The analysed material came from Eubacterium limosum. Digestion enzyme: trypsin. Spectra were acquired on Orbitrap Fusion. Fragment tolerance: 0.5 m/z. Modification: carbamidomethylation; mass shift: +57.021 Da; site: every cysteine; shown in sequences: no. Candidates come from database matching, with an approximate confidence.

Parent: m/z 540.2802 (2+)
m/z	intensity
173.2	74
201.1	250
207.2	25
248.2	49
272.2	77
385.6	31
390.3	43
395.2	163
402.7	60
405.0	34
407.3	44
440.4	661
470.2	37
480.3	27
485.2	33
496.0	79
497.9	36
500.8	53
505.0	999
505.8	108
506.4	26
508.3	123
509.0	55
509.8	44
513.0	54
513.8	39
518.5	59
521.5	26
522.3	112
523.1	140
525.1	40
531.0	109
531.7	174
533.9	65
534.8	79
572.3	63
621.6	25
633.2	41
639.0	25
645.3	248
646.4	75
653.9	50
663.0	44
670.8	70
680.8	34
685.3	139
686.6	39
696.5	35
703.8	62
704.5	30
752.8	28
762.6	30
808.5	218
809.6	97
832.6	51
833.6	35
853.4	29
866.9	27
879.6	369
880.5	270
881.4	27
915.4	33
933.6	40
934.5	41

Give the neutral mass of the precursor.
A neutral mass of 1078.546 Da follows from (m/z − 1.00728) × 2.

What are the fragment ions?
173.2 a2, 201.1 b2, 248.2 y2, 272.2 b3, 395.2 y3, 440.4 y7^2, 505.0 y8^2, 508.3 y4, 572.3 b5, 645.3 y5, 646.4 y5 M+1, 685.3 b6, 808.5 y6, 809.6 y6 M+1, 832.6 b7, 833.6 b7 M+1, 879.6 y7, 915.4 b8-H2O, 933.6 b8

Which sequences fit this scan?
AEAYHIFTK (99%)

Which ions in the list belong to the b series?
b2, b3, b5, b6, b7 and b8.